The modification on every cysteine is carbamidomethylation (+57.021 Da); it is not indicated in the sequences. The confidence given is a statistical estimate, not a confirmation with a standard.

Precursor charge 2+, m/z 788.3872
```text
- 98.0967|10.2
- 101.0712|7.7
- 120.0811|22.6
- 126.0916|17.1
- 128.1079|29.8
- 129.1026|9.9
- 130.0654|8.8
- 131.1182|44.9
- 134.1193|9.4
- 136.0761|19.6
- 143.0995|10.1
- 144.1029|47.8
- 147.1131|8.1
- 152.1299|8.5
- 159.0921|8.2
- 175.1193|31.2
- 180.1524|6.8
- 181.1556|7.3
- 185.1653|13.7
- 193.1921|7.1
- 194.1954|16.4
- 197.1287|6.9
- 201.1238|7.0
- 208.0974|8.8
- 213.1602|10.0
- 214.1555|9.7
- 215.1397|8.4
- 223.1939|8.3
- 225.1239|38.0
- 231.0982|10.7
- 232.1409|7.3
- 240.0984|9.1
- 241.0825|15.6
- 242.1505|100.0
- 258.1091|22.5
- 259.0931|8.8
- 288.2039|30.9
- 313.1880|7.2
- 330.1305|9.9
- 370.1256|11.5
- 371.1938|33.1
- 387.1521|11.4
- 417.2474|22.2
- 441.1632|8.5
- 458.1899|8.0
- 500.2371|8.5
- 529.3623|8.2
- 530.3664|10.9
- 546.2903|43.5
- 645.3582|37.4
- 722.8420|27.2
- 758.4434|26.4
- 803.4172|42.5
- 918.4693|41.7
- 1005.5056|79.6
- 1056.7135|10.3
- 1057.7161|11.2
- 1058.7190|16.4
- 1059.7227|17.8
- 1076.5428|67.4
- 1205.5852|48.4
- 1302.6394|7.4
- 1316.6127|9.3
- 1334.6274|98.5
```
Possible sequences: {"IQEEASCLVEELR": "99%"}
Formula: C65H110N18O25S
Precursor error: -0.7 ppm
Share of listed intensity explained: 64%
Backbone bonds with an ion: 11 of 12
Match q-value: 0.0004
Observed mass: 1574.760 Da
Stretches of unproven order: I1-Q2
Fragment ions:
ion	m/z
b2	242.1505
y11	1334.6274
y8	1005.5056
y9	1076.5428
y10	1205.5852
y4	546.2903
y7	918.4693
b2-NH3	225.1239
y5	645.3582
b3	371.1938
y1	175.1193
y2	288.2039
y12-H2O++	722.8420
y6	758.4434
internal-QE	258.1091
y3	417.2474
internal-EE-H2O	241.0825
internal-LV-CO	185.1653
internal-QEE	387.1521
internal-EE-CO	231.0982
internal-LV	213.1602
internal-EEA	330.1305
a2	214.1555
y11-H2O	1316.6127
internal-QE-H2O	240.0984
internal-EE	259.0931
b4	500.2371
internal-QEEA	458.1899
imm(Q)	101.0712

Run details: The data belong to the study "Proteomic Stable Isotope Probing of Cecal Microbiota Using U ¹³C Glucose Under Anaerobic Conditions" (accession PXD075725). Conditions of this sample: organism: mouse cecal microbiota; treatment: 100% U-13C glucose labelling; medium: deoxygenated M9 medium with 0.3 g/L sodium thioglycolate; setting: anaerobic incubation. Enzyme used for proteolysis: trypsin. Acquisition details: instrument Orbitrap Fusion Lumos, fragmentation HCD.